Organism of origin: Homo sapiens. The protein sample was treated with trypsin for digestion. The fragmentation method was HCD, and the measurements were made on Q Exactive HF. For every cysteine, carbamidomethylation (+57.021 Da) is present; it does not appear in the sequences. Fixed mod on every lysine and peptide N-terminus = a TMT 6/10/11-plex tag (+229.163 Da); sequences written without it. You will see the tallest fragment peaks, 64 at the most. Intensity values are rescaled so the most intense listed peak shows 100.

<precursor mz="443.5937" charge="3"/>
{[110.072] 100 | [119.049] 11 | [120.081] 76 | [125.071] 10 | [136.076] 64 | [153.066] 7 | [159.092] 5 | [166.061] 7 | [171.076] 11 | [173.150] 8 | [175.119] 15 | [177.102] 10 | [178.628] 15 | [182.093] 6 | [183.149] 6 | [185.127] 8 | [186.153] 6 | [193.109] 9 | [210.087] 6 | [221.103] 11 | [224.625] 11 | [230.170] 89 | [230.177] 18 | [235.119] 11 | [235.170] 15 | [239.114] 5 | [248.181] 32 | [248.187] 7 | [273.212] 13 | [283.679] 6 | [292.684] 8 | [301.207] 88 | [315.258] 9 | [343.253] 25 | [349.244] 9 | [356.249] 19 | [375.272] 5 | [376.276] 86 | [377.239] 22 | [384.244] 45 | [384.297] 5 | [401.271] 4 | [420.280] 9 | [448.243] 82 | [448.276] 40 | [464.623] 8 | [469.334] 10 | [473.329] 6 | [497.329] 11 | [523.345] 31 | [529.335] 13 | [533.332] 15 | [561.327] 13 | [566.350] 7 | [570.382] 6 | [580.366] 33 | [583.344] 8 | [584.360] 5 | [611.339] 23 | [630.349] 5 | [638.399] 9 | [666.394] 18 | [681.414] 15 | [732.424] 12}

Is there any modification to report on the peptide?
Yes, it bears oxidation on M2.

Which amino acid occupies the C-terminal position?
Lysine (K)

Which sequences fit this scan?
AM(ox)LSTGFK
Confidence: 0.99

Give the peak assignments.
whole tag = 230.17, b_1 = 301.21, y_1 = 376.28, b_2 = 448.24, immonium F = 120.08, b_2-CH4SO = 384.24, y_3 = 580.37, y_2 = 523.35, a_3 = 533.33, y_4 = 681.41, a_1 = 273.21, b_3 = 561.33, b_3-CH4SO = 497.33, b_4-CH4SO = 584.36, b_4-H2O = 630.35

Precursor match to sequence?
Calc. m/z 443.5931, error +1.3 ppm.